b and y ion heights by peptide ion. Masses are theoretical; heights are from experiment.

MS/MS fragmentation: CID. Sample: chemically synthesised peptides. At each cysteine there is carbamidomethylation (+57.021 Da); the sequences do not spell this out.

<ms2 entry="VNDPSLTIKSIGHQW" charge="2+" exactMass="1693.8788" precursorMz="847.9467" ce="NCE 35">
<peakList>
  <p peak_mz="329.146" rel="5" label="b3"/>
  <p peak_mz="333.156" rel="7" label="y2"/>
  <p peak_mz="426.198" rel="1" label="b4"/>
  <p peak_mz="428.227" rel="1" label="y7++"/>
  <p peak_mz="470.215" rel="7" label="y3"/>
  <p peak_mz="513.230" rel="3" label="b5"/>
  <p peak_mz="527.236" rel="19" label="y4"/>
  <p peak_mz="528.290" rel="5" label="b10++"/>
  <p peak_mz="535.293" rel="1" label="y9++"/>
  <p peak_mz="584.832" rel="1" label="b11++"/>
  <p peak_mz="591.835" rel="5" label="y10++"/>
  <p peak_mz="613.343" rel="1" label="b12++"/>
  <p peak_mz="626.314" rel="12" label="b6"/>
  <p peak_mz="635.351" rel="3" label="y11++"/>
  <p peak_mz="640.320" rel="13" label="y5"/>
  <p peak_mz="681.872" rel="7" label="b13++"/>
  <p peak_mz="683.878" rel="100" label="y12++"/>
  <p peak_mz="727.352" rel="38" label="y6"/>
  <p peak_mz="727.362" rel="38" label="b7"/>
  <p peak_mz="741.391" rel="29" label="y13++"/>
  <p peak_mz="745.902" rel="97" label="b14++"/>
  <p peak_mz="798.412" rel="9" label="y14++"/>
  <p peak_mz="840.446" rel="2" label="b8"/>
  <p peak_mz="855.447" rel="19" label="y7"/>
  <p peak_mz="968.531" rel="23" label="y8"/>
  <p peak_mz="968.541" rel="23" label="b9"/>
  <p peak_mz="1055.573" rel="5" label="b10"/>
  <p peak_mz="1069.579" rel="32" label="y9"/>
  <p peak_mz="1168.657" rel="11" label="b11"/>
  <p peak_mz="1182.663" rel="7" label="y10"/>
  <p peak_mz="1225.679" rel="6" label="b12"/>
  <p peak_mz="1269.695" rel="4" label="y11"/>
  <p peak_mz="1362.738" rel="22" label="b13"/>
  <p peak_mz="1366.748" rel="12" label="y12"/>
  <p peak_mz="1481.775" rel="2" label="y13"/>
  <p peak_mz="1490.796" rel="1" label="b14"/>
  <p peak_mz="1595.818" rel="1" label="y14"/>
</peakList>
</ms2>

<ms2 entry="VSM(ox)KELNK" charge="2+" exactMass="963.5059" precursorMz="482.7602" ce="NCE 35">
<peakList>
  <p peak_mz="147.113" rel="8" label="y1"/>
  <p peak_mz="187.108" rel="2" label="b2"/>
  <p peak_mz="252.145" rel="2" label="y4++"/>
  <p peak_mz="261.156" rel="22" label="y2"/>
  <p peak_mz="316.192" rel="3" label="y5++"/>
  <p peak_mz="334.143" rel="2" label="b3"/>
  <p peak_mz="374.240" rel="8" label="y3"/>
  <p peak_mz="389.710" rel="18" label="y6++"/>
  <p peak_mz="409.707" rel="5" label="b7++"/>
  <p peak_mz="433.226" rel="30" label="y7++"/>
  <p peak_mz="462.238" rel="4" label="b4"/>
  <p peak_mz="503.282" rel="7" label="y4"/>
  <p peak_mz="591.281" rel="4" label="b5"/>
  <p peak_mz="631.377" rel="7" label="y5"/>
  <p peak_mz="704.365" rel="100" label="b6"/>
  <p peak_mz="778.413" rel="4" label="y6"/>
  <p peak_mz="818.408" rel="25" label="b7"/>
  <p peak_mz="865.445" rel="2" label="y7"/>
</peakList>
</ms2>

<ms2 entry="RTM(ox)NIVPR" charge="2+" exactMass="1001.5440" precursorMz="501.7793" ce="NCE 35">
<peakList>
  <p peak_mz="175.119" rel="14" label="y1"/>
  <p peak_mz="258.156" rel="5" label="b2"/>
  <p peak_mz="260.121" rel="1" label="b4++"/>
  <p peak_mz="272.172" rel="12" label="y2"/>
  <p peak_mz="366.197" rel="1" label="b6++"/>
  <p peak_mz="371.240" rel="11" label="y3"/>
  <p peak_mz="373.205" rel="19" label="y6++"/>
  <p peak_mz="405.191" rel="2" label="b3"/>
  <p peak_mz="414.723" rel="2" label="b7++"/>
  <p peak_mz="484.324" rel="100" label="y4"/>
  <p peak_mz="519.234" rel="3" label="b4"/>
  <p peak_mz="598.367" rel="3" label="y5"/>
  <p peak_mz="632.318" rel="6" label="b5"/>
  <p peak_mz="731.387" rel="25" label="b6"/>
  <p peak_mz="745.403" rel="2" label="y6"/>
  <p peak_mz="828.440" rel="8" label="b7"/>
  <p peak_mz="846.450" rel="10" label="y7"/>
</peakList>
</ms2>

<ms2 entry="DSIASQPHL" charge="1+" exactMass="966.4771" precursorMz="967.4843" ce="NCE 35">
<peakList>
  <p peak_mz="269.161" rel="1" label="y2"/>
  <p peak_mz="316.150" rel="1" label="b3"/>
  <p peak_mz="366.214" rel="100" label="y3"/>
  <p peak_mz="387.187" rel="3" label="b4"/>
  <p peak_mz="474.219" rel="1" label="b5"/>
  <p peak_mz="494.272" rel="9" label="y4"/>
  <p peak_mz="581.304" rel="20" label="y5"/>
  <p peak_mz="602.278" rel="5" label="b6"/>
  <p peak_mz="652.341" rel="15" label="y6"/>
  <p peak_mz="699.331" rel="1" label="b7"/>
  <p peak_mz="765.425" rel="11" label="y7"/>
  <p peak_mz="836.390" rel="49" label="b8"/>
  <p peak_mz="852.457" rel="39" label="y8"/>
</peakList>
</ms2>

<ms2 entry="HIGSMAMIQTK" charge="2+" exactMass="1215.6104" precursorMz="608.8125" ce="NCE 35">
<peakList>
  <p peak_mz="248.160" rel="3" label="y2"/>
  <p peak_mz="251.150" rel="26" label="b2"/>
  <p peak_mz="299.144" rel="1" label="b6++"/>
  <p peak_mz="308.172" rel="1" label="b3"/>
  <p peak_mz="310.675" rel="1" label="y5++"/>
  <p peak_mz="346.194" rel="1" label="y6++"/>
  <p peak_mz="364.665" rel="1" label="b7++"/>
  <p peak_mz="376.219" rel="2" label="y3"/>
  <p peak_mz="395.204" rel="1" label="b4"/>
  <p peak_mz="421.207" rel="1" label="b8++"/>
  <p peak_mz="455.230" rel="1" label="y8++"/>
  <p peak_mz="485.236" rel="1" label="b9++"/>
  <p peak_mz="489.303" rel="4" label="y4"/>
  <p peak_mz="526.244" rel="2" label="b5"/>
  <p peak_mz="535.760" rel="2" label="b10++"/>
  <p peak_mz="540.283" rel="4" label="y10++"/>
  <p peak_mz="597.281" rel="3" label="b6"/>
  <p peak_mz="620.344" rel="2" label="y5"/>
  <p peak_mz="691.381" rel="5" label="y6"/>
  <p peak_mz="728.322" rel="6" label="b7"/>
  <p peak_mz="822.421" rel="4" label="y7"/>
  <p peak_mz="841.406" rel="7" label="b8"/>
  <p peak_mz="909.453" rel="5" label="y8"/>
  <p peak_mz="966.475" rel="100" label="y9"/>
  <p peak_mz="969.464" rel="7" label="b9"/>
  <p peak_mz="1070.512" rel="4" label="b10"/>
  <p peak_mz="1079.559" rel="14" label="y10"/>
</peakList>
</ms2>

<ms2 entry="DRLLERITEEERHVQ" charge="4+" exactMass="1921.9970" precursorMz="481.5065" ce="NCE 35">
<peakList>
  <p peak_mz="136.571" rel="1" label="b2++"/>
  <p peak_mz="147.076" rel="5" label="y1"/>
  <p peak_mz="180.440" rel="1" label="y4+++"/>
  <p peak_mz="192.106" rel="1" label="y3++"/>
  <p peak_mz="193.113" rel="1" label="b3++"/>
  <p peak_mz="223.454" rel="1" label="y5+++"/>
  <p peak_mz="246.145" rel="3" label="y2"/>
  <p peak_mz="266.468" rel="1" label="y6+++"/>
  <p peak_mz="270.156" rel="3" label="y4++"/>
  <p peak_mz="272.135" rel="1" label="b2"/>
  <p peak_mz="309.482" rel="1" label="y7+++"/>
  <p peak_mz="314.177" rel="1" label="b5++"/>
  <p peak_mz="333.198" rel="1" label="b8+++"/>
  <p peak_mz="334.677" rel="12" label="y5++"/>
  <p peak_mz="376.212" rel="1" label="b9+++"/>
  <p peak_mz="383.204" rel="1" label="y3"/>
  <p peak_mz="385.219" rel="1" label="b3"/>
  <p peak_mz="392.227" rel="2" label="b6++"/>
  <p peak_mz="399.199" rel="3" label="y6++"/>
  <p peak_mz="419.226" rel="1" label="b10+++"/>
  <p peak_mz="432.893" rel="2" label="y10+++"/>
  <p peak_mz="448.769" rel="7" label="b7++"/>
  <p peak_mz="462.240" rel="18" label="b11+++"/>
  <p peak_mz="463.720" rel="8" label="y7++"/>
  <p peak_mz="498.303" rel="1" label="b4"/>
  <p peak_mz="499.293" rel="1" label="b8++"/>
  <p peak_mz="513.602" rel="1" label="y12+++"/>
  <p peak_mz="514.244" rel="9" label="y8++"/>
  <p peak_mz="514.274" rel="9" label="b12+++"/>
  <p peak_mz="539.305" rel="2" label="y4"/>
  <p peak_mz="551.297" rel="7" label="y13+++"/>
  <p peak_mz="563.814" rel="6" label="b9++"/>
  <p peak_mz="570.786" rel="5" label="y9++"/>
  <p peak_mz="592.983" rel="100" label="b14+++"/>
  <p peak_mz="603.331" rel="2" label="y14+++"/>
  <p peak_mz="627.346" rel="2" label="b5"/>
  <p peak_mz="628.336" rel="37" label="b10++"/>
  <p peak_mz="648.836" rel="8" label="y10++"/>
  <p peak_mz="668.347" rel="1" label="y5"/>
  <p peak_mz="692.857" rel="4" label="b11++"/>
  <p peak_mz="713.358" rel="1" label="y11++"/>
  <p peak_mz="769.900" rel="1" label="y12++"/>
  <p peak_mz="770.908" rel="8" label="b12++"/>
  <p peak_mz="783.447" rel="1" label="b6"/>
  <p peak_mz="797.390" rel="1" label="y6"/>
  <p peak_mz="826.442" rel="1" label="y13++"/>
  <p peak_mz="839.437" rel="1" label="b13++"/>
  <p peak_mz="896.531" rel="1" label="b7"/>
  <p peak_mz="904.492" rel="1" label="y14++"/>
  <p peak_mz="926.433" rel="1" label="y7"/>
  <p peak_mz="997.579" rel="1" label="b8"/>
  <p peak_mz="1027.480" rel="1" label="y8"/>
  <p peak_mz="1126.621" rel="1" label="b9"/>
  <p peak_mz="1140.564" rel="1" label="y9"/>
  <p peak_mz="1255.664" rel="1" label="b10"/>
  <p peak_mz="1384.707" rel="1" label="b11"/>
</peakList>
</ms2>

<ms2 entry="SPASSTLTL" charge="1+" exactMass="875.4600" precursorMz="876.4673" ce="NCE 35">
<peakList>
  <p peak_mz="256.129" rel="5" label="b3"/>
  <p peak_mz="343.161" rel="9" label="b4"/>
  <p peak_mz="430.193" rel="6" label="b5"/>
  <p peak_mz="447.281" rel="1" label="y4"/>
  <p peak_mz="531.241" rel="16" label="b6"/>
  <p peak_mz="534.313" rel="3" label="y5"/>
  <p peak_mz="621.345" rel="10" label="y6"/>
  <p peak_mz="644.325" rel="100" label="b7"/>
  <p peak_mz="692.383" rel="9" label="y7"/>
  <p peak_mz="745.373" rel="83" label="b8"/>
  <p peak_mz="789.435" rel="3" label="y8"/>
</peakList>
</ms2>

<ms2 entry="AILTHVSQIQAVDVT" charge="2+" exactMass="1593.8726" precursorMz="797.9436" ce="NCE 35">
<peakList>
  <p peak_mz="298.213" rel="1" label="b3"/>
  <p peak_mz="334.161" rel="3" label="y3"/>
  <p peak_mz="399.260" rel="1" label="b4"/>
  <p peak_mz="433.229" rel="3" label="y4"/>
  <p peak_mz="482.285" rel="1" label="b9++"/>
  <p peak_mz="504.266" rel="4" label="y5"/>
  <p peak_mz="536.319" rel="1" label="b5"/>
  <p peak_mz="546.314" rel="4" label="b10++"/>
  <p peak_mz="581.833" rel="30" label="b11++"/>
  <p peak_mz="598.817" rel="1" label="y11++"/>
  <p peak_mz="631.367" rel="36" label="b12++"/>
  <p peak_mz="632.325" rel="18" label="y6"/>
  <p peak_mz="635.388" rel="3" label="b6"/>
  <p peak_mz="649.341" rel="1" label="y12++"/>
  <p peak_mz="688.880" rel="100" label="b13++"/>
  <p peak_mz="705.883" rel="3" label="y13++"/>
  <p peak_mz="722.420" rel="4" label="b7"/>
  <p peak_mz="738.414" rel="55" label="b14++"/>
  <p peak_mz="745.409" rel="5" label="y7"/>
  <p peak_mz="762.425" rel="1" label="y14++"/>
  <p peak_mz="850.478" rel="11" label="b8"/>
  <p peak_mz="873.468" rel="1" label="y8"/>
  <p peak_mz="960.500" rel="1" label="y9"/>
  <p peak_mz="963.562" rel="35" label="b9"/>
  <p peak_mz="1059.568" rel="1" label="y10"/>
  <p peak_mz="1091.621" rel="20" label="b10"/>
  <p peak_mz="1162.658" rel="11" label="b11"/>
  <p peak_mz="1196.627" rel="1" label="y11"/>
  <p peak_mz="1261.726" rel="24" label="b12"/>
  <p peak_mz="1297.675" rel="1" label="y12"/>
  <p peak_mz="1376.753" rel="4" label="b13"/>
  <p peak_mz="1410.759" rel="1" label="y13"/>
  <p peak_mz="1475.822" rel="1" label="b14"/>
</peakList>
</ms2>

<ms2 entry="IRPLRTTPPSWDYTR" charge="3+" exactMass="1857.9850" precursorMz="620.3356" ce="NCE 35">
<peakList>
  <p peak_mz="175.119" rel="1" label="y1"/>
  <p peak_mz="184.126" rel="1" label="b3++"/>
  <p peak_mz="270.192" rel="6" label="b2"/>
  <p peak_mz="276.167" rel="1" label="y2"/>
  <p peak_mz="277.632" rel="1" label="y4++"/>
  <p peak_mz="318.719" rel="4" label="b5++"/>
  <p peak_mz="367.245" rel="1" label="b3"/>
  <p peak_mz="369.243" rel="2" label="b6++"/>
  <p peak_mz="414.188" rel="1" label="y6++"/>
  <p peak_mz="419.767" rel="3" label="b7++"/>
  <p peak_mz="439.230" rel="40" label="y3"/>
  <p peak_mz="462.714" rel="2" label="y7++"/>
  <p peak_mz="468.293" rel="1" label="b8++"/>
  <p peak_mz="480.329" rel="2" label="b4"/>
  <p peak_mz="511.241" rel="18" label="y8++"/>
  <p peak_mz="516.819" rel="2" label="b9++"/>
  <p peak_mz="554.257" rel="4" label="y4"/>
  <p peak_mz="560.335" rel="4" label="b10++"/>
  <p peak_mz="561.764" rel="1" label="y9++"/>
  <p peak_mz="636.430" rel="1" label="b5"/>
  <p peak_mz="653.375" rel="4" label="b11++"/>
  <p peak_mz="690.339" rel="1" label="y11++"/>
  <p peak_mz="710.888" rel="100" label="b12++"/>
  <p peak_mz="737.478" rel="2" label="b6"/>
  <p peak_mz="740.336" rel="4" label="y5"/>
  <p peak_mz="792.420" rel="9" label="b13++"/>
  <p peak_mz="795.407" rel="79" label="y13++"/>
  <p peak_mz="827.368" rel="4" label="y6"/>
  <p peak_mz="838.526" rel="1" label="b7"/>
  <p peak_mz="842.944" rel="5" label="b14++"/>
  <p peak_mz="924.421" rel="9" label="y7"/>
  <p peak_mz="1021.474" rel="11" label="y8"/>
  <p peak_mz="1032.631" rel="1" label="b9"/>
  <p peak_mz="1122.521" rel="2" label="y9"/>
  <p peak_mz="1223.569" rel="2" label="y10"/>
</peakList>
</ms2>

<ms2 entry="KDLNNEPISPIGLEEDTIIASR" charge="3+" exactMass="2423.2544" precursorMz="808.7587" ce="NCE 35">
<peakList>
  <p peak_mz="236.132" rel="1" label="b4++"/>
  <p peak_mz="244.129" rel="1" label="b2"/>
  <p peak_mz="262.151" rel="12" label="y2"/>
  <p peak_mz="280.182" rel="1" label="y5++"/>
  <p peak_mz="293.153" rel="1" label="b5++"/>
  <p peak_mz="333.188" rel="30" label="y3"/>
  <p peak_mz="357.213" rel="2" label="b3"/>
  <p peak_mz="388.219" rel="1" label="y7++"/>
  <p peak_mz="406.201" rel="1" label="b7++"/>
  <p peak_mz="446.272" rel="70" label="y4"/>
  <p peak_mz="471.256" rel="3" label="b4"/>
  <p peak_mz="506.259" rel="5" label="b9++"/>
  <p peak_mz="517.262" rel="4" label="y9++"/>
  <p peak_mz="554.785" rel="6" label="b10++"/>
  <p peak_mz="559.356" rel="26" label="y5"/>
  <p peak_mz="573.804" rel="8" label="y10++"/>
  <p peak_mz="585.299" rel="6" label="b5"/>
  <p peak_mz="602.314" rel="18" label="y11++"/>
  <p peak_mz="611.327" rel="12" label="b11++"/>
  <p peak_mz="639.838" rel="14" label="b12++"/>
  <p peak_mz="658.856" rel="2" label="y12++"/>
  <p peak_mz="660.404" rel="25" label="y6"/>
  <p peak_mz="696.380" rel="60" label="b13++"/>
  <p peak_mz="707.383" rel="61" label="y13++"/>
  <p peak_mz="714.342" rel="67" label="b6"/>
  <p peak_mz="750.899" rel="74" label="y14++"/>
  <p peak_mz="760.901" rel="36" label="b14++"/>
  <p peak_mz="775.431" rel="47" label="y7"/>
  <p peak_mz="811.394" rel="2" label="b7"/>
  <p peak_mz="825.423" rel="27" label="b15++"/>
  <p peak_mz="855.967" rel="100" label="y16++"/>
  <p peak_mz="882.936" rel="16" label="b16++"/>
  <p peak_mz="904.473" rel="73" label="y8"/>
  <p peak_mz="920.489" rel="11" label="y17++"/>
  <p peak_mz="924.479" rel="60" label="b8"/>
  <p peak_mz="933.460" rel="38" label="b17++"/>
  <p peak_mz="977.510" rel="10" label="y18++"/>
  <p peak_mz="990.002" rel="81" label="b18++"/>
  <p peak_mz="1011.511" rel="59" label="b9"/>
  <p peak_mz="1033.516" rel="59" label="y9"/>
  <p peak_mz="1034.531" rel="36" label="y19++"/>
  <p peak_mz="1046.544" rel="65" label="b19++"/>
  <p peak_mz="1082.063" rel="59" label="b20++"/>
  <p peak_mz="1108.563" rel="3" label="b10"/>
  <p peak_mz="1125.579" rel="10" label="b21++"/>
  <p peak_mz="1146.600" rel="13" label="y10"/>
  <p peak_mz="1148.587" rel="9" label="y21++"/>
  <p peak_mz="1203.622" rel="33" label="y11"/>
  <p peak_mz="1221.647" rel="19" label="b11"/>
  <p peak_mz="1278.669" rel="7" label="b12"/>
  <p peak_mz="1316.706" rel="3" label="y12"/>
  <p peak_mz="1391.753" rel="5" label="b13"/>
  <p peak_mz="1413.758" rel="6" label="y13"/>
  <p peak_mz="1500.790" rel="3" label="y14"/>
  <p peak_mz="1520.796" rel="1" label="b14"/>
  <p peak_mz="1613.875" rel="1" label="y15"/>
  <p peak_mz="1649.838" rel="1" label="b15"/>
  <p peak_mz="1865.913" rel="1" label="b17"/>
</peakList>
</ms2>

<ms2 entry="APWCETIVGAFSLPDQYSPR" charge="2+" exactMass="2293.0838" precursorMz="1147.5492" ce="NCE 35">
<peakList>
  <p peak_mz="355.176" rel="1" label="b3"/>
  <p peak_mz="359.204" rel="2" label="y3"/>
  <p peak_mz="515.207" rel="2" label="b4"/>
  <p peak_mz="522.267" rel="4" label="y4"/>
  <p peak_mz="605.299" rel="1" label="y10++"/>
  <p peak_mz="644.250" rel="4" label="b5"/>
  <p peak_mz="650.326" rel="15" label="y5"/>
  <p peak_mz="669.328" rel="1" label="y12++"/>
  <p peak_mz="745.297" rel="4" label="b6"/>
  <p peak_mz="765.353" rel="2" label="y6"/>
  <p peak_mz="775.404" rel="1" label="y14++"/>
  <p peak_mz="858.381" rel="12" label="b7"/>
  <p peak_mz="862.405" rel="100" label="y7"/>
  <p peak_mz="890.449" rel="1" label="y16++"/>
  <p peak_mz="957.450" rel="21" label="b8"/>
  <p peak_mz="970.465" rel="2" label="y17++"/>
  <p peak_mz="975.489" rel="20" label="y8"/>
  <p peak_mz="1014.471" rel="8" label="b9"/>
  <p peak_mz="1062.521" rel="38" label="y9"/>
  <p peak_mz="1063.504" rel="27" label="y18++"/>
  <p peak_mz="1085.508" rel="16" label="b10"/>
  <p peak_mz="1209.590" rel="35" label="y10"/>
  <p peak_mz="1232.577" rel="12" label="b11"/>
  <p peak_mz="1280.627" rel="15" label="y11"/>
  <p peak_mz="1319.609" rel="6" label="b12"/>
  <p peak_mz="1337.648" rel="78" label="y12"/>
  <p peak_mz="1432.693" rel="15" label="b13"/>
  <p peak_mz="1436.717" rel="41" label="y13"/>
  <p peak_mz="1529.746" rel="1" label="b14"/>
  <p peak_mz="1549.801" rel="6" label="y14"/>
  <p peak_mz="1644.773" rel="3" label="b15"/>
  <p peak_mz="1650.849" rel="6" label="y15"/>
  <p peak_mz="1772.831" rel="1" label="b16"/>
  <p peak_mz="1779.891" rel="2" label="y16"/>
  <p peak_mz="1935.895" rel="2" label="b17"/>
  <p peak_mz="1939.922" rel="1" label="y17"/>
</peakList>
</ms2>